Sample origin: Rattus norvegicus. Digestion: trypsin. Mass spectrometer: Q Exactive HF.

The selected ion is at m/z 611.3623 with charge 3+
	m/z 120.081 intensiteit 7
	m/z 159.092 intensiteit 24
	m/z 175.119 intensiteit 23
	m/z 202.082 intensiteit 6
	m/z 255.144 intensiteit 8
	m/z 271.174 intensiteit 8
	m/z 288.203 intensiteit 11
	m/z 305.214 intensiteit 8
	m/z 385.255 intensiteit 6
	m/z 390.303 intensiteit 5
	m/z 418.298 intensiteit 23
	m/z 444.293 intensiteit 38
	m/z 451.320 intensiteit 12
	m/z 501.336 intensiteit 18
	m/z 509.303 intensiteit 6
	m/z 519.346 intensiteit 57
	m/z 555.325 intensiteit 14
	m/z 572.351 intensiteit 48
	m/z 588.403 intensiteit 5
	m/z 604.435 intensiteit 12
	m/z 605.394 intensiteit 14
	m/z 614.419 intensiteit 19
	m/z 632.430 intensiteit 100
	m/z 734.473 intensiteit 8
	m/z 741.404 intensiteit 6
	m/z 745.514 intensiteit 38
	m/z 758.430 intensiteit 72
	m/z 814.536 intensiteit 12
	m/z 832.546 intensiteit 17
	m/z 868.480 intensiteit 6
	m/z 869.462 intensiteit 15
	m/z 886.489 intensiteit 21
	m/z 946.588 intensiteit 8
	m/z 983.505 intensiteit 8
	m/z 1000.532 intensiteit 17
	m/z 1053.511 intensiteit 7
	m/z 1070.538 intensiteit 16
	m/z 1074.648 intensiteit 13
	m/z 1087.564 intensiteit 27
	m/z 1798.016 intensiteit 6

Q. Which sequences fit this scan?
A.
  (tmtpro)-LTLLSNQWQGVIR [99%]

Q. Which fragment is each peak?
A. 159.092 imm(W) | 175.119 y1 | 202.082 int. SN | 271.174 y2-NH3 | 288.203 y2 | 305.214 whole tag | 390.303 a1 | 418.298 b1 | 444.293 y4 | 501.336 b2-H2O | 519.346 b2 | 555.325 y5-NH3 | 572.351 y5 | 604.435 a3 | 614.419 b3-H2O | 632.430 b3 | 741.404 y6-NH3 | 745.514 b4 | 758.430 y6 | 814.536 b5-H2O | 832.546 b5 | 869.462 y7-NH3 | 886.489 y7 | 946.588 b6 | 983.505 y8-NH3 | 1000.532 y8 | 1070.538 y9-NH3 | 1074.648 b7 | 1087.564 y9

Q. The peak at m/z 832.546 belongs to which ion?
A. The ion observed at m/z 832.546 is b5. It represents the first 5 residues (LTLLS), charge 1+.

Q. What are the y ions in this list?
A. y1, y2, y4, y5, y6, y7, y8 and y9.

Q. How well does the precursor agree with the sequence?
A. Calculation gives m/z 611.3620, hence an error of +0.6 ppm.

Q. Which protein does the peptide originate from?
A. Spectrin repeat containing nuclear envelope protein 1 (Syne1, A0ABK0LEP2), residues 7540 to 7552 (other genes whose proteins hold it: 1).